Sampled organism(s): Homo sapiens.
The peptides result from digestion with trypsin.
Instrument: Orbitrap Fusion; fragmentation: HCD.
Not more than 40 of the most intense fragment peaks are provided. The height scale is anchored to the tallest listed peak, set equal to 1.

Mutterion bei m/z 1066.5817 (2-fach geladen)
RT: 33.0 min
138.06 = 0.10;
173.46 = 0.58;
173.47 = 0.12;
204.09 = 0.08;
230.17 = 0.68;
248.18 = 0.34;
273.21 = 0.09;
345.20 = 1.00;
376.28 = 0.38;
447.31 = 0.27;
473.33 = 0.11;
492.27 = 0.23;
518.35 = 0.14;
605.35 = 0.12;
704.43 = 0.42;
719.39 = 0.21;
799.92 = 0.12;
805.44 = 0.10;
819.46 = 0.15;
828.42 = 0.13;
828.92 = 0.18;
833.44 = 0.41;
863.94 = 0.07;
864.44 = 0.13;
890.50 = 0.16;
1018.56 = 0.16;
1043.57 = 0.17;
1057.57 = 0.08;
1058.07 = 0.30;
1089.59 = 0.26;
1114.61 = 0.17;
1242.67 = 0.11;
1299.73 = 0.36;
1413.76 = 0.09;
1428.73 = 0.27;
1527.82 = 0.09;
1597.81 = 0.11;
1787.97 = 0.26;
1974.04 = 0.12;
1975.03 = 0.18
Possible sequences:
* [+229.1629]-N[+0.9840]FINNPLAQADWAAK[+229.1629] 99%
Formula: C92[13C]8H152N22[15N]2O27
Calculated monoisotopic mass: 2131.1468 Da
Intensity explained: 73%
Stretches of unproven order: P6-L7
Fragment matches:
mz,ion
376.28,y1
447.31,y2
518.35,y3
704.43,y4
819.46,y5
890.50,y6
1018.56,y7
1089.59,y8
1299.73,y10
1413.76,y11
1527.82,y12
1787.97,y14
345.20,b1
492.27,b2
605.35,b3
719.39,b4
833.44,b5
1043.57,b7
1114.61,b8
1242.67,b9
1428.73,b11
805.44,a5
1057.57,precursor-H2O 2+
1058.07,precursor-NH3 2+
230.17,intact tag